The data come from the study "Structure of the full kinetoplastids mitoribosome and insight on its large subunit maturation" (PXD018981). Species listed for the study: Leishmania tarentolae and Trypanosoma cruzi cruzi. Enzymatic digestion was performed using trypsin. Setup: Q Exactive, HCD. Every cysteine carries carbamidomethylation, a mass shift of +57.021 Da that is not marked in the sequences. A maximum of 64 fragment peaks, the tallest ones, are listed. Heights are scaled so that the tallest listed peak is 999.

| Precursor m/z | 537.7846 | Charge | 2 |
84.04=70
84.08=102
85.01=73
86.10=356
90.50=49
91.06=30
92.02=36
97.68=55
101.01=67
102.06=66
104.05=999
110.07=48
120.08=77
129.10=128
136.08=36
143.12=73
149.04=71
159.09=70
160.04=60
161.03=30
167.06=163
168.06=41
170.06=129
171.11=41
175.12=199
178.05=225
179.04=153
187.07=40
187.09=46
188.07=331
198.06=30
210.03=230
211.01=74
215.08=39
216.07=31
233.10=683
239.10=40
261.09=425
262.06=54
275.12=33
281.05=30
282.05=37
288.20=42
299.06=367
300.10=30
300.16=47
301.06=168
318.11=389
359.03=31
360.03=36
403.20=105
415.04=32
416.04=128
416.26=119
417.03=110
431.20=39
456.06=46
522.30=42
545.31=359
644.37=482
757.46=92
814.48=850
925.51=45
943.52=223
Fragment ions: Imm-E-H2O 84.04 | Imm-L/I 86.10 | Imm-E 102.06 | Imm-M 104.05 | internal-GL-CO 143.12 | internal-GL 171.11 | y1 175.12 | internal-EG 187.07 | a2 233.10 | b2 261.09 | y2 288.20 | b3-H2O 300.10 | internal-EGL 300.16 | b3 318.11 | a4 403.20 | y3 416.26 | b4 431.20 | y4 545.31 | y5 644.37 | y6 757.46 | y7 814.48 | y8-H2O 925.51 | y8 943.52
Interpretation: MEGLVEQLR, 0.99
Calculated mass: 1073.5539 Da
Matched intensity: 62%
Observed mass: 1073.555 Da